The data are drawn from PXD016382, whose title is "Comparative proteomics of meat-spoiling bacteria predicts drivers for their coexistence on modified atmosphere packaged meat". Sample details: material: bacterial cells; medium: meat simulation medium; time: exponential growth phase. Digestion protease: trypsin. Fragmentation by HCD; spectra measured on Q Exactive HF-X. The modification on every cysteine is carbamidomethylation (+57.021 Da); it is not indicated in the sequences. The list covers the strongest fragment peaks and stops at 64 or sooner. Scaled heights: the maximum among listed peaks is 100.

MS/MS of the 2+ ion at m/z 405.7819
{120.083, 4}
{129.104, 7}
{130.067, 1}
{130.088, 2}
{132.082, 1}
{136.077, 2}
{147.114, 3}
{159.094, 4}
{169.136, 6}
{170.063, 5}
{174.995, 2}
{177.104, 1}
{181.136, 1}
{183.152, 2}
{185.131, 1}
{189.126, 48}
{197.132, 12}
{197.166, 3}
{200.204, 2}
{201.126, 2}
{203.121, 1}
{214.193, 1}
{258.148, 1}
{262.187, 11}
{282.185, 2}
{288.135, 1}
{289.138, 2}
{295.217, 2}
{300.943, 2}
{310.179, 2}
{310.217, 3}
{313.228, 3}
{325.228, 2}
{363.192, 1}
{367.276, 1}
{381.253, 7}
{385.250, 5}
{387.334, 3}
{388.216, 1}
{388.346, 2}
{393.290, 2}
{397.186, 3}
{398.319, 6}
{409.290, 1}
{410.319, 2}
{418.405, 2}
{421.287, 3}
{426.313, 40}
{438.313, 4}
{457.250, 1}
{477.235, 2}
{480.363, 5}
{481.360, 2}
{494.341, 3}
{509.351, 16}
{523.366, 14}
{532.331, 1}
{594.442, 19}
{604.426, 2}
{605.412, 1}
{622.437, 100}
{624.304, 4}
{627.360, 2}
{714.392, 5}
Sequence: KLAIPVIG, 85%
Formula: C39H71N9O9; Monoisotopic mass: 809.5375 Da; Precursor mass error: +14.5 ppm; Share of listed intensity explained: 71%; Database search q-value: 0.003; Neutral mass: 809.549 Da
Peak identities: 189.13 (y2) | 385.25 (y4) | 313.23 (b3) | 426.31 (b4) | 523.37 (b5) | 262.19 (b5++) | 622.44 (b6) | 295.22 (b3-H2O) | 409.29 (b4-NH3) | 604.43 (b6-H2O) | 605.41 (b6-NH3) | 214.19 (a2) | 398.32 (a4) | 594.44 (a6) | 169.14 (internal-PV-CO) | 185.13 (internal-LA) | 197.13 (internal-PV) | 282.19 (internal-AIP) | 310.22 (internal-IPV) | 381.25 (internal-AIPV)